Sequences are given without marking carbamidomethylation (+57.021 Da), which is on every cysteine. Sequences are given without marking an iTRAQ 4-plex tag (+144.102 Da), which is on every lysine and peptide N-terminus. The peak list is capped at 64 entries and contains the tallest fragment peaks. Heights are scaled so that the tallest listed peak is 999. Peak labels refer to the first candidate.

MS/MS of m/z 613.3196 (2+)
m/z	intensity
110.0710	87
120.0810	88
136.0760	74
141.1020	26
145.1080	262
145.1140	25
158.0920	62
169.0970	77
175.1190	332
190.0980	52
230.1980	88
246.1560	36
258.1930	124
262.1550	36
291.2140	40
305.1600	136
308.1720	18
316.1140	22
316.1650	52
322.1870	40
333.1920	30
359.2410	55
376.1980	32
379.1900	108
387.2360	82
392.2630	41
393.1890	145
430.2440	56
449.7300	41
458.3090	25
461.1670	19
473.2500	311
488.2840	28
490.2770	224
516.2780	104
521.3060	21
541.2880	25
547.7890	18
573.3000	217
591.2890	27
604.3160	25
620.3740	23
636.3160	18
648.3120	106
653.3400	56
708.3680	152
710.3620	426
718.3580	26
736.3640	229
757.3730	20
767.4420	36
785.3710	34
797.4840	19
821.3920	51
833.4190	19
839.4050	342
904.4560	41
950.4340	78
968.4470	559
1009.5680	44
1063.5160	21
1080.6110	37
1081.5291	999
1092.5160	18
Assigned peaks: y1+ 175.1190, y2+ 322.1870, y4+ 490.2770, y5+ 653.3400, y6+ 710.3620, y7+ 839.4050, y8+ 968.4470, b1+ 258.1930, b2+ 387.2360, b3+ 516.2780, b4+ 573.3000, b5+ 736.3640, b6+ 833.4190, b7+ 904.4560, y1-NH3+ 158.0920, y2-NH3+ 305.1600, y3-NH3+ 376.1980, y4-NH3+ 473.2500, y5-NH3+ 636.3160, y7-H2O+ 821.3920, y8-H2O+ 950.4340, b5-H2O+ 718.3580, a1+ 230.1980, a2+ 359.2410, a3+ 488.2840, a5+ 708.3680, p-H2O++ 604.3160, int. PA-CO 141.1020, int. PA 169.0970, int. EEG 316.1140, int. PAF 316.1650, imm(F) 120.0810, imm(Y) 136.0760, tag ion 145.1080
Rank 1: LEEGYPAFR
Reliability: high
Modified residues: only the fixed ones
Backbone bonds with an ion: 8 of 8
Protein match: Protein SPMIP9 (Spmip9, Q9DAG4)
Position in protein: 64-72
Stretches of unproven order: none

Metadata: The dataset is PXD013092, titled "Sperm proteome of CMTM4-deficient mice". Material from Mus musculus was analysed. Sample conditions: material: sperm; itraq mix: Cmtm4 knockout and wild type. The proteins underwent trypsin digestion. Instrument for these spectra: Q Exactive.